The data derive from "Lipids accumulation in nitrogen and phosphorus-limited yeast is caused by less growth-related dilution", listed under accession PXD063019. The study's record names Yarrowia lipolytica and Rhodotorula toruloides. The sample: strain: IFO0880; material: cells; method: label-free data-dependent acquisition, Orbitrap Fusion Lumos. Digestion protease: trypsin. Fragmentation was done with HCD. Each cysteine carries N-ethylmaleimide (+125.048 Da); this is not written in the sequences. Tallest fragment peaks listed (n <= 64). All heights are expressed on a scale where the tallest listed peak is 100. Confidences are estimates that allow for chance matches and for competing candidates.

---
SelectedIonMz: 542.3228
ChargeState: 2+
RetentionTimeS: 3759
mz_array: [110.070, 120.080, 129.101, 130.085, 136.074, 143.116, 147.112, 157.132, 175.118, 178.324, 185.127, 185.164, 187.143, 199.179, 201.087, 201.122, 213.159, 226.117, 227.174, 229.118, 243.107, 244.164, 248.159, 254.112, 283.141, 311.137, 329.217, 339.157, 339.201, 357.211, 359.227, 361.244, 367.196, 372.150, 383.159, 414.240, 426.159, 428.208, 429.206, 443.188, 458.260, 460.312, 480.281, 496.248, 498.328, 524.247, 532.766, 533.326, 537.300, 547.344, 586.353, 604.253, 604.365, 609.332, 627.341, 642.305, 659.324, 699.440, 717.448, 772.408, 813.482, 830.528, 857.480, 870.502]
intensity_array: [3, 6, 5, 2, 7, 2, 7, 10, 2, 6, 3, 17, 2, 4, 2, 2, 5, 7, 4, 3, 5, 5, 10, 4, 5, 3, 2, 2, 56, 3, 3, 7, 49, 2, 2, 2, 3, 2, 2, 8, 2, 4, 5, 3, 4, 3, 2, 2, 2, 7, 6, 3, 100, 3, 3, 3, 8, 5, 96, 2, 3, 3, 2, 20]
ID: (pyro)-EAAILGSVLTK (prob. 75%); something unlisted (prob. 25%)
Precursor neutral mass: 1082.631 Da
Marked peaks: y1-H2O at 129.101, y1-NH3 at 130.085, y1 at 147.112, int(AI-CO) at 157.132, int(AI) at 185.127, int(VL-CO) at 185.164, int(IL-CO) at 199.179, int(VL) at 213.159, a3 at 226.117, int(IL) at 227.174, y2 at 248.159, b3 at 254.112, a4 at 339.201, int(LGSV) at 357.211, y7 2+ at 359.227, y3 at 361.244, b4 at 367.196, y4 at 460.312, b5 at 480.281, b6 at 537.300, y5 at 547.344, y6-H2O at 586.353, y6 at 604.365, y7-H2O at 699.440, y7 at 717.448, y8 at 830.528